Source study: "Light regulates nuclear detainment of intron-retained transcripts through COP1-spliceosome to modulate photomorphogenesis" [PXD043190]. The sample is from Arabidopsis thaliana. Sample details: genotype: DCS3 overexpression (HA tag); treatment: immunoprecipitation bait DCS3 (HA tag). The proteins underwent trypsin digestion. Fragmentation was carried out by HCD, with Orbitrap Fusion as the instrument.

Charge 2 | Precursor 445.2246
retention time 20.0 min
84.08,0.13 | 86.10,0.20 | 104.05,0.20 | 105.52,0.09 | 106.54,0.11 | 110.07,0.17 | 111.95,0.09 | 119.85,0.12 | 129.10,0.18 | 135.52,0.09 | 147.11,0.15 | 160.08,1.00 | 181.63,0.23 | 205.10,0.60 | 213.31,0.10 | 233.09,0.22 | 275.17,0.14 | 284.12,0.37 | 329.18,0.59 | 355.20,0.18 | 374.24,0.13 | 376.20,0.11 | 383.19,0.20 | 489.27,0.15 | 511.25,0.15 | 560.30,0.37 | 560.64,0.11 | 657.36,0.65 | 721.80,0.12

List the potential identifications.
MTPADVQK (0.99)

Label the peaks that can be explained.
84.08 = imm(K-17); 104.05 = imm(M); 129.10 = y1-18; 147.11 = y1; 205.10 = a2; 233.09 = b2; 275.17 = y2; 284.12 = internal-PAD; 329.18 = y6^2+; 374.24 = y3; 383.19 = internal-PADV; 489.27 = y4; 511.25 = internal-PADVQ; 560.30 = y5; 657.36 = y6

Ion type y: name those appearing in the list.
y1, y2, y3, y4, y5 and y6.